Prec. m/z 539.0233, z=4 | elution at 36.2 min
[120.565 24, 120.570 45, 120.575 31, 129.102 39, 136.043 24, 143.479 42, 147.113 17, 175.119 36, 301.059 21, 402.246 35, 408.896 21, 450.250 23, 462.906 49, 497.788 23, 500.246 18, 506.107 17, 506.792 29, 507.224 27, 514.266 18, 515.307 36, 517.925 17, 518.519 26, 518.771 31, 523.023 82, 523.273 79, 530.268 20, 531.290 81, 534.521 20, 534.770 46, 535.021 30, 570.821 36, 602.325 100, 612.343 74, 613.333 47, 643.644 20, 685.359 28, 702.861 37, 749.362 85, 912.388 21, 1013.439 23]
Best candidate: RVDELKGTLQTM(+31.99)M(+15.99)AENIR
Reliability: strong, 90%
Modified residues: dioxidation on M12 and oxidation on M13
Elemental formula: C87H153N27O32S2
Protein match: Chromosome condensation protein dpy-27 (dpy-27, P48996)
Location: 528-545
Observed mass: 2152.064 Da
Annotated peaks:
175.12: y1
402.25: y3
531.29: y4
602.33: y5
749.36: y6
912.39: y7
1013.44: y8
507.22: y8(2+)
500.25: b4
613.33: b5
450.25: b8(2+)
506.79: b9(2+)
570.82: b10(2+)
702.86: b12(2+)
517.93: b13(3+)
514.27: y4-NH3
685.36: y6-CH4SO
497.79: b9-H2O(2+)
612.34: b11-H2O(2+)
523.02: p-CH4SO(4+)
534.52: p-H2O(4+)
534.77: p-NH3(4+)
523.27: p-CH4SO(4+) 13C
535.02: p-NH3(4+) 13C

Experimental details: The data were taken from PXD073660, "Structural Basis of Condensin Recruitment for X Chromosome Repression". Organism of origin: Caenorhabditis elegans. Experimental condition: treatment: BS3 cross-linking; dose: 0.5 mM BS3; extract: in-gel trypsin digest of cross-linked bands. Protein digestion was performed with trypsin. MS used: Orbitrap Ascend.